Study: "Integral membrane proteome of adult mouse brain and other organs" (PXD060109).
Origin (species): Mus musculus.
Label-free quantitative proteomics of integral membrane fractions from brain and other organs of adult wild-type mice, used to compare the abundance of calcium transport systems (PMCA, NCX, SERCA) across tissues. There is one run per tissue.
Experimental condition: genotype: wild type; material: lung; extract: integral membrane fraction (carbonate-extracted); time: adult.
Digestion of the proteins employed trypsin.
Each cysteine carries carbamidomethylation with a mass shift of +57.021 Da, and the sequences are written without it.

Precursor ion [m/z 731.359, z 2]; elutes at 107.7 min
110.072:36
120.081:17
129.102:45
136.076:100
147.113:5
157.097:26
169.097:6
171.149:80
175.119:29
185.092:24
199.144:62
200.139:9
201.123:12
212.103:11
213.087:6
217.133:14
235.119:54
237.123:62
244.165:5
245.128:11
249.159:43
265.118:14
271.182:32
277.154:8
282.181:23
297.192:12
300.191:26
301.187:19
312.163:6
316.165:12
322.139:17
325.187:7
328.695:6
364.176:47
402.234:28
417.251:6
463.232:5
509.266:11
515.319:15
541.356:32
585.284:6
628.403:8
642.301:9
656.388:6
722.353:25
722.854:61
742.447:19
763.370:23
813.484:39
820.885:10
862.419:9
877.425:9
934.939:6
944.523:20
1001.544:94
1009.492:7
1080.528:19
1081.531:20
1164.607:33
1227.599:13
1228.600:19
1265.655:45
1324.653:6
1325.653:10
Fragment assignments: y1 +R = 175.12, y8 = 862.42, y9 +F = 1009.49, y10 +A = 1080.53, y11 +F = 1227.60, y12 +P = 1324.65, b2 +HP = 235.12, y3-NH3 = 312.16, b3-H2O = 364.18, precursor-H2O++ = 722.35, int(PFA) = 316.17, int(PFAF) = 463.23, H immonium = 110.07, F immonium = 120.08, y10 13C = 1081.53, y11 13C = 1228.60, y12 13C = 1325.65
Peptide: HPFAFMPFSAGPR 0.99
Elemental formula: C70H96N18O15S | Calculated monoisotopic mass: 1460.7023 Da | Share of listed intensity explained: 22% | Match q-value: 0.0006 | Source protein: Cytochrome P450 4B1 (Cyp4b1, Q64462)